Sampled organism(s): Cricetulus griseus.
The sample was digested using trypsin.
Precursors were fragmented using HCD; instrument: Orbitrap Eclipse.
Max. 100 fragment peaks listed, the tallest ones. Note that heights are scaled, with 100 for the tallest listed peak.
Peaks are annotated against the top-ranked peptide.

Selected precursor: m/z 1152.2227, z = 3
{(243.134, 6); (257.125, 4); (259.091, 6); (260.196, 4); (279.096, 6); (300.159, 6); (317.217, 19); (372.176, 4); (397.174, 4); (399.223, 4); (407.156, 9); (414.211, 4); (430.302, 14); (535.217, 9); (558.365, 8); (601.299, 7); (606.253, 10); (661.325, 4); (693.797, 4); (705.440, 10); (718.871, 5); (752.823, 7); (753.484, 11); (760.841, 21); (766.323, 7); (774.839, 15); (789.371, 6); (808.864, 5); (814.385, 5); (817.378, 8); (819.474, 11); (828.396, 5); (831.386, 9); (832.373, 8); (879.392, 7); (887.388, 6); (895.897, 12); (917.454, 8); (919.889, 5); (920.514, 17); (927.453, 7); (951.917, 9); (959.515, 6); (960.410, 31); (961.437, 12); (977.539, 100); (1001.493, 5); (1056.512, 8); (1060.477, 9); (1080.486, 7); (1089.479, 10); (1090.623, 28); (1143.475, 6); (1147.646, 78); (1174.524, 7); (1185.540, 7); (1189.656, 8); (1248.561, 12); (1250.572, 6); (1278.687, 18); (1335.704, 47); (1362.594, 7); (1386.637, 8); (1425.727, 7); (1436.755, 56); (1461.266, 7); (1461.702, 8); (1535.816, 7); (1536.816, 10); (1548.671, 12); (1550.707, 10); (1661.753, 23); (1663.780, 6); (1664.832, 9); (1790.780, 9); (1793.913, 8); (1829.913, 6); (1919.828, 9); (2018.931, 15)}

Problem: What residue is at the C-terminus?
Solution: Lysine, i.e. K.

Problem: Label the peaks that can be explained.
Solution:
y2 +LK: 260.196
y3 +G: 317.217
y4 +L: 430.302
y5 +Q: 558.365
y6 +F: 705.440
y7 +N: 819.474
y8 +T: 920.514
y9 +G: 977.539
y10 +I: 1090.623
y11 +G: 1147.646
y12 +M: 1278.687
y13 +G: 1335.704
y14 +T: 1436.755
y14 2+: 718.871
y15 +V: 1535.816
y17 +EE: 1793.913
b2 +YD: 279.096
b3 +Q: 407.156
b4 +Q: 535.217
b5 +A: 606.253
b10: 1248.561
b11 +N: 1362.594
b12 +W: 1548.671
b12 2+: 774.839
b13 +I: 1661.753
b13 2+: 831.386
b14 +E: 1790.780
b14 2+: 895.897
b15 +E: 1919.828
b15 2+: 960.410
b16 +V: 2018.931
b17 2+ +T: 1060.477
y9-H2O: 959.515
b12-NH3 2+: 766.323
b14-NH3 2+: 887.388
b15-NH3 2+: 951.917
b18-NH3 2+: 1080.486
b20-NH3 2+: 1174.524
int(IE): 243.134
int(QQ): 257.125
int(EE): 259.091
int(IEE): 372.176
int(NWI): 414.211
y15 iso1: 1536.816

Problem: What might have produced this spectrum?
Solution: YDQQAEEDLRNWIEEVTGMGIGTNFQLGLK
Chance of being right: 0.99

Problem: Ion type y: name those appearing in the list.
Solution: y2, y3, y4, y5, y6, y7, y8, y9, y10, y11, y12, y13, y14, y15 and y17.

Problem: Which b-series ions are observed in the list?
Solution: b2, b3, b4, b5, b10, b11, b12, b13, b14, b15, b16 and b17.

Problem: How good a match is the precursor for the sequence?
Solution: Theory gives m/z 1152.2243; the error is then -1.4 ppm.